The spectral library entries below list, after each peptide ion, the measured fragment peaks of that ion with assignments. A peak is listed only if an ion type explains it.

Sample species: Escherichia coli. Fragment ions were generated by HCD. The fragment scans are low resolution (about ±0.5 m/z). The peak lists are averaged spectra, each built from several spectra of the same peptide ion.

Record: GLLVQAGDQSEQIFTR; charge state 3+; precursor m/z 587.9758
276.20 60 y_2+
284.27 79 b_3+
423.28 100 y_3+
424.30 39 y_3+ 13C
536.42 58 y_4+
664.46 88 y_5+
880.40 77 y_7+
Match confidence: confident, 99%

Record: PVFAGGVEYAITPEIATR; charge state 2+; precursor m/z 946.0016
136.03 29 imm Y
169.05 41 a_2+
276.11 34 y_2+
686.42 57 y_6+
739.30 41 b_8-H2O+
900.52 50 y_8+
937.28 46 precursor-H2O++
971.57 57 y_9+
1134.55 100 y_10+
1263.74 57 y_11+
1264.77 45 y_11+ 13C
1419.78 43 y_13+
1420.68 22 y_13+ 13C
1476.79 85 y_14+
1547.85 28 y_15+
Match confidence: confident, 99%